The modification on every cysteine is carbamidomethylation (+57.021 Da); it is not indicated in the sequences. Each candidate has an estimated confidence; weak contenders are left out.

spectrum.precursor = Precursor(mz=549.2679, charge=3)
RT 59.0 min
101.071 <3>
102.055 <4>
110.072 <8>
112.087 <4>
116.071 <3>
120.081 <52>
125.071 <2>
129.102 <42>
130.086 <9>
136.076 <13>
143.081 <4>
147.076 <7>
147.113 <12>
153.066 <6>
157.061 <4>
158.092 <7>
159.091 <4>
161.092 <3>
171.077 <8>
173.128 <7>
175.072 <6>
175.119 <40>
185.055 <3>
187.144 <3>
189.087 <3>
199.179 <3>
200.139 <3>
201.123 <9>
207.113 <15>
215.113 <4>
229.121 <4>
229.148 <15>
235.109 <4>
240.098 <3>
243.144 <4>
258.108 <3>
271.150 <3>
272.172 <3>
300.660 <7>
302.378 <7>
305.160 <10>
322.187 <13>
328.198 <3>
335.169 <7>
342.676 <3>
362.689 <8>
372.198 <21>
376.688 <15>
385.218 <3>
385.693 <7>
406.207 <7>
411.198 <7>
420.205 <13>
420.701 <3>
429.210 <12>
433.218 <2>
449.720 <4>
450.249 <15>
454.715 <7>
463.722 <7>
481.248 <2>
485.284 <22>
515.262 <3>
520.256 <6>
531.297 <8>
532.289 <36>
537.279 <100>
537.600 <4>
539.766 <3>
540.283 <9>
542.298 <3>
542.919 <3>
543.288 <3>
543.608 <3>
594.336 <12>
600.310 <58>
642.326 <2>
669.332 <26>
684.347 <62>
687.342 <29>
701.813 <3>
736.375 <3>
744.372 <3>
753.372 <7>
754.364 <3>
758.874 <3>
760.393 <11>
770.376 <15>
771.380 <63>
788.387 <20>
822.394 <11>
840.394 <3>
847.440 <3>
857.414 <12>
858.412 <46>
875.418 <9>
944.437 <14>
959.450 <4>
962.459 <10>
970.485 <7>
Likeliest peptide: RNTIDSTSSFSQFR
Estimated probability: 99%
Precursor mass error: -2.3 ppm | Matched intensity: 69% | Cleavages seen: 12 of 13 | Protein's organism: Homo sapiens | Order not shown by the fragments: R1-N2
Identified fragments: immonium Q 101.07, immonium R-NH3 112.09, immonium F 120.08, int. SS-CO 147.08, int. SS-H2O 157.06, y1-NH3 158.09, int. ST-CO 161.09, int. ST-H2O 171.08, int. SS 175.07, y1 175.12, int. ST 189.09, int. ID-CO 201.12, int. SF-CO 207.11, int. ID 229.12, int. SF 235.11, b4++ 243.14, b2 271.15, b5++ 300.66, y2-NH3 305.16, y2 322.19, b6-H2O++ 335.17, y5++ 342.68, b3 372.20, b7-H2O++ 385.69, y7-H2O++ 420.70, b8-H2O++ 429.21, y3-NH3 433.22, y3 450.25, b4 485.28, y4-NH3 520.26, y4 537.28, b5 600.31, b6-H2O 669.33, y5 684.35, b6 687.34, y6-H2O 753.37, a7 760.39, b7-H2O 770.38, y6 771.38, b7 788.39, y7-H2O 840.39, b8-H2O 857.41, y7 858.41, b8 875.42, b9-H2O 944.44, y8 959.45, b9 962.46

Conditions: Origin (species): Homo sapiens. Peptides were generated by digestion with trypsin. The technique used to fragment the peptides was HCD.